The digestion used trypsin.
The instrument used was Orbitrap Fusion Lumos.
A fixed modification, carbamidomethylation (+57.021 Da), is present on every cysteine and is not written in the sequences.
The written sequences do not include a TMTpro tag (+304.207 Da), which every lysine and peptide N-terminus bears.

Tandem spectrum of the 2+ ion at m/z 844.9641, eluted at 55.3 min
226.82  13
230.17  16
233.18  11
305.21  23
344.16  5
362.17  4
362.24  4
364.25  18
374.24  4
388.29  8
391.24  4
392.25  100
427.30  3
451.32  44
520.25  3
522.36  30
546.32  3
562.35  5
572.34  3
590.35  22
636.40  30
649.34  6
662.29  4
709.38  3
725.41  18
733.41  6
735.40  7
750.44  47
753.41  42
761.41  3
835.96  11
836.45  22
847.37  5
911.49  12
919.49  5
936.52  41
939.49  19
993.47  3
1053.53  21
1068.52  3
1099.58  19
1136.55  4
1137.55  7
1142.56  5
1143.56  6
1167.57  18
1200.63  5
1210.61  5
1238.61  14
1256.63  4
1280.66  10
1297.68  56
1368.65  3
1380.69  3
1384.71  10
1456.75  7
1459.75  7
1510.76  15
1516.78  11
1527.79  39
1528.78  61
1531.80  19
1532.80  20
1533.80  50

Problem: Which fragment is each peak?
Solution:
451.32: y1 +K
522.36: y2 +A
636.40: y3 +N
750.44: y4 +N
936.52: y5 +W
1099.58: y6 +Y
1200.63: y7 +T
1297.68: y8 +P
649.34: y8^2
392.25: b1 +S
590.35: b3 +PT
753.41: b4 +Y
939.49: b5 +W
1053.53: b6 +N
1167.57: b7 +N
1238.61: b8 +A
733.41: y4-NH3
919.49: y5-NH3
1280.66: y8-NH3
572.34: b3-H2O
735.40: b4-H2O
364.25: a1
562.35: a3
725.41: a4
911.49: a5
1210.61: a8
835.96: parent-H2O^2
836.45: parent-NH3^2
344.16: internal-PTY-H2O
362.17: internal-PTY
662.29: internal-PTYWN
305.21: tag ion

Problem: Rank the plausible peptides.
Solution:
1. SPTYWNNAK (almost certain)

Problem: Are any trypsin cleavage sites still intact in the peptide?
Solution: No site was missed.

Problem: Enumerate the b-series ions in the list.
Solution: b1, b3, b4, b5, b6, b7 and b8.

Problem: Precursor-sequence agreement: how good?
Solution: From the calculated m/z, 844.9662, an error of -2.5 ppm follows.

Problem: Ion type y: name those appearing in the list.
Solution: y1, y2, y3, y4, y5, y6, y7 and y8.